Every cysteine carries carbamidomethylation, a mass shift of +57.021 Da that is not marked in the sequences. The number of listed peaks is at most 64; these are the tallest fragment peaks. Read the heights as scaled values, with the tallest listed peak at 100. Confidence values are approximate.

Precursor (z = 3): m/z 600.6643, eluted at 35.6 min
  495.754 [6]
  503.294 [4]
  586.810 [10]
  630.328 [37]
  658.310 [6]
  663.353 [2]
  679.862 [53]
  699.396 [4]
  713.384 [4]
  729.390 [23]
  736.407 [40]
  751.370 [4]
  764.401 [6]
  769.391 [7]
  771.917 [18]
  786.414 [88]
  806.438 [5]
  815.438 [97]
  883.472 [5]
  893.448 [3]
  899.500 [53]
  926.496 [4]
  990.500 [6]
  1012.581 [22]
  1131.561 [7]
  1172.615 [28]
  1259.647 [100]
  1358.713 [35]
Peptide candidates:
- AVSAIVSCLLGPERAEK [almost certain, 99%]
Modifications: only the fixed ones; Formula: C77H134N22O25S; Monoisotopic mass: 1798.9611 Da; Precursor error: +5.5 ppm; Backbone bonds with an ion: 11 of 16; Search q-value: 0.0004; Precursor neutral mass: 1798.971 Da
Peak labels:
  495.754 [6] ?
  503.294 [4] y(4)
  586.810 [10] y(10)++
  630.328 [37] y(11)++
  658.310 [6] ?
  663.353 [2] ?
  679.862 [53] y(12)++
  699.396 [4] ?
  713.384 [4] ?
  729.390 [23] y(6)
  736.407 [40] y(13)++
  751.370 [4] ?
  764.401 [6] ?
  769.391 [7] y(7)-NH3
  771.917 [18] y(14)++
  786.414 [88] y(7)
  806.438 [5] y(15)-H2O++
  815.438 [97] y(15)++
  883.472 [5] b(9)-H2O
  893.448 [3] ?
  899.500 [53] y(8)
  926.496 [4] ?
  990.500 [6] ?
  1012.581 [22] y(9)
  1131.561 [7] ?
  1172.615 [28] y(10)
  1259.647 [100] y(11)
  1358.713 [35] y(12)

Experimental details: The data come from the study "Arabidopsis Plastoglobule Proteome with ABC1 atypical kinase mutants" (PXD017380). The sample is from Arabidopsis thaliana. Conditions of this sample: strain: Col-0; time: 2.5 weeks growth; medium: soil, 16 hour photoperiod. Peptides were generated by digestion with trypsin. The instrument used was Q Exactive.